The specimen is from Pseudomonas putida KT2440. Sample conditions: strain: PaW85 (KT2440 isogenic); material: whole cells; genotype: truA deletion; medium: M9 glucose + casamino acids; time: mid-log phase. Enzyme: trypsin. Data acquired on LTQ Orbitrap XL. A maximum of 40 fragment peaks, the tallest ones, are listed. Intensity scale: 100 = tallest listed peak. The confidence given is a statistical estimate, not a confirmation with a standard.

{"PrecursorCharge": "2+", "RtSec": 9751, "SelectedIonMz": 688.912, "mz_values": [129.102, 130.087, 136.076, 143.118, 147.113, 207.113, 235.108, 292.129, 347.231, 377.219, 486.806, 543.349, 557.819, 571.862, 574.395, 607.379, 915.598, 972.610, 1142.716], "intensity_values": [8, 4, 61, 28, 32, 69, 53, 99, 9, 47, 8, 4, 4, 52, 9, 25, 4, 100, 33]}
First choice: YAGIGDIIKVTVK
ID confidence: secure
Molecular formula: C64H109N15O18
Monoisotopic mass: 1375.8075 Da
Bonds covered: 8 of 12
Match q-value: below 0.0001
Protein's organism: Pseudomonas putida
Residues the ladder does not order: D6-I8, K9-V10, T11-V12
Peak identities:
y1-H2O: 129.10
y1-NH3: 130.09
imm Y: 136.08
y1: 147.11
a2: 207.11
b2: 235.11
b3: 292.13
y3: 347.23
y9 2+: 486.81
y10 2+: 543.35
y11 2+: 571.86
y5: 574.40
y12 2+: 607.38
y8: 915.60
y9: 972.61
y11: 1142.72